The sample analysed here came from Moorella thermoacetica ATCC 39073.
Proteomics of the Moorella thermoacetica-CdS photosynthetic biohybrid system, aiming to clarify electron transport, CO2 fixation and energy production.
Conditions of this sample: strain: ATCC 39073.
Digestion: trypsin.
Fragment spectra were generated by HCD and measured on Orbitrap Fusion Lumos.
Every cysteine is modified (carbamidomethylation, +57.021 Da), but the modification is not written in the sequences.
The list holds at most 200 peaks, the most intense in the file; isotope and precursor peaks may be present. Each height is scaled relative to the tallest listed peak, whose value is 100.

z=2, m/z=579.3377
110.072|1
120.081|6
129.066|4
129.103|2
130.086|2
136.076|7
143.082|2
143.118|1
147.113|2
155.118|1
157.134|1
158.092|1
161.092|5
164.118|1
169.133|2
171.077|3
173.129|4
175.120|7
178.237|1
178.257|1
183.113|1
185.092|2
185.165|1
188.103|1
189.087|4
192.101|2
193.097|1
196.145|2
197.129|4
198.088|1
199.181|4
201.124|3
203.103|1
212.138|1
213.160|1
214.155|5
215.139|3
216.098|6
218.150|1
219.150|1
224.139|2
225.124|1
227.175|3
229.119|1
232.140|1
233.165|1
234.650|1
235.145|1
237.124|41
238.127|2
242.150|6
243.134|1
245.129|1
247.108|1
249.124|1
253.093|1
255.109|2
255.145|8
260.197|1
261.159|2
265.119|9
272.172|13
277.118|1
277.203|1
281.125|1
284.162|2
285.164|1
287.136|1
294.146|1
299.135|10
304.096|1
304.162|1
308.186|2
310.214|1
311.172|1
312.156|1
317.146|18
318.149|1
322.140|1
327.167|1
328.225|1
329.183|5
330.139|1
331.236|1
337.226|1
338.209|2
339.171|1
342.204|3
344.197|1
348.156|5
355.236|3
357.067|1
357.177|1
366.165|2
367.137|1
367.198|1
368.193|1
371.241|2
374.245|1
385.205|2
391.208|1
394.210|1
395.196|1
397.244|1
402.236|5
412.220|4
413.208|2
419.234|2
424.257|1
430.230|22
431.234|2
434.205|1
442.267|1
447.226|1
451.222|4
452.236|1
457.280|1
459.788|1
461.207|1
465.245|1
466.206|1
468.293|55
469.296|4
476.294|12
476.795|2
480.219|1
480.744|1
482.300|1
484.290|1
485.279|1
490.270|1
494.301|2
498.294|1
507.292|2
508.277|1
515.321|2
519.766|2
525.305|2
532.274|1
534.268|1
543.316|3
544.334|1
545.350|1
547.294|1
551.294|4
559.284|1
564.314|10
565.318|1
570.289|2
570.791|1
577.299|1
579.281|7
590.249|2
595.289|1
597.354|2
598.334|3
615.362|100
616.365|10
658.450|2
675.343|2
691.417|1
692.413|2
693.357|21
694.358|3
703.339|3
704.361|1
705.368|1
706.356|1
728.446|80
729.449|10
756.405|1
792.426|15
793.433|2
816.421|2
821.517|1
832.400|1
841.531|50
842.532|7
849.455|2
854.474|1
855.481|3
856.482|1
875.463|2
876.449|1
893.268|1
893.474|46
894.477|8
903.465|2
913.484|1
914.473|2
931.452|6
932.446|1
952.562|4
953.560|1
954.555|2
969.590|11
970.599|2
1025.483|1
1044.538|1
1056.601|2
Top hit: TSQLIFPVPR, 0.99
Modified residues: none
Bonds covered: 8 of 9
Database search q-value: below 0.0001
Neutral mass: 1156.661 Da
Interpreted peaks: 615.36 -> y(5) | 728.45 -> y(6) | 468.29 -> y(4) | 841.53 -> y(7) | 430.23 -> b(4) | 317.15 -> b(3) | 272.17 -> y(2) | 969.59 -> y(8) | 299.14 -> b(3)-H2O | 616.37 -> y(5)+i | 729.45 -> y(6)+i | 255.15 -> y(2)-NH3 | 842.53 -> y(7)+i | 175.12 -> y(1) | 242.15 -> QL internal | 216.10 -> SQ internal | 120.08 -> Imm-F | 214.16 -> QL-CO internal | 161.09 -> a(2) | 402.24 -> a(4) | 329.18 -> SQL internal | 199.18 -> LI-CO internal | 189.09 -> b(2) | 952.56 -> y(8)-NH3 | 197.13 -> PV internal | 469.30 -> y(4)+i | 412.22 -> b(4)-H2O | 543.32 -> b(5) | 598.33 -> y(5)-NH3 | 171.08 -> b(2)-H2O | 355.24 -> QLI internal | 227.18 -> LI internal | 970.60 -> y(8)+i | 525.31 -> b(5)-H2O | 371.24 -> y(3) | 515.32 -> a(5) | 169.13 -> PV-CO internal | 308.19 -> y(5)^2 | 261.16 -> IF internal | 431.23 -> b(4)+i | 413.21 -> b(4)-NH3 | 233.17 -> IF-CO internal | 344.20 -> FPV internal | 188.10 -> SQ-CO internal | 442.27 -> SQLI internal | 311.17 -> SQL-H2O internal | 318.15 -> b(3)+i | 158.09 -> y(1)-NH3 | 245.13 -> FP internal | 457.28 -> IFPV internal | 953.56 -> y(8)-NH3+i | 374.25 -> LIF internal | 198.09 -> SQ-H2O internal
Probably mixed in: TYTVELFER, charge 2, m/z 579.29; its peaks: 265.12 -> b(2) | 304.16 -> y(2) | 366.17 -> b(3) | 564.31 -> y(4) | 693.36 -> y(5) | 792.43 -> y(6) | 893.47 -> y(7)